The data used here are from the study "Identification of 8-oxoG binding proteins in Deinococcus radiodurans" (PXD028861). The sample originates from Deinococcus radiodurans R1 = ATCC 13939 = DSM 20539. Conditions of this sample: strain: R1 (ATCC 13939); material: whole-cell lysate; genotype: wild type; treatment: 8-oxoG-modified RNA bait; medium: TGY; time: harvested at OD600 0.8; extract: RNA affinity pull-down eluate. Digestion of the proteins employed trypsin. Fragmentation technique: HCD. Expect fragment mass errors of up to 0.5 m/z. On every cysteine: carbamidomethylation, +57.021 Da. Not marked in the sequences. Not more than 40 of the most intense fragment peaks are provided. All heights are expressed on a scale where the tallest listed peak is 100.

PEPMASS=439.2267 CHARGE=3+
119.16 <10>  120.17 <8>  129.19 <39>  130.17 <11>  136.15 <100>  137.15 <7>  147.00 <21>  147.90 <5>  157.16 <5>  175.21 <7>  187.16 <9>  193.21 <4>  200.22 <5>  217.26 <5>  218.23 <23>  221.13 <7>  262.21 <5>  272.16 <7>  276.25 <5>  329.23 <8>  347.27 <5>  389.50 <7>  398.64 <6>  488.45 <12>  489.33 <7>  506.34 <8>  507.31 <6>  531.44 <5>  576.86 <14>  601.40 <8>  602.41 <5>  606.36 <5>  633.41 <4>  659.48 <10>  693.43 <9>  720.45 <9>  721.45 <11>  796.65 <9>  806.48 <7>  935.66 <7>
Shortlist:
1) YGEGLHQAIEAK - 0.99
Calculated mass: 1314.6568 Da
Error: +1.1 ppm
Explained intensity: 53%
Protein match: Protein translocase subunit SecA (secA, Q9RWU0)
Location: 345-356
Measured neutral mass: 1314.658 Da
Residues the ladder does not order: Y1-G2, E3-L5, A8-I9
Ions assigned:
129.19 → y1-H2O
136.15 → immonium Y
147.00 → y1
193.21 → a2
200.22 → y2-H2O
218.23 → y2
221.13 → b2
329.23 → b6(2+) or y3-H2O
347.27 → y3
531.44 → y5
659.48 → y6
796.65 → y7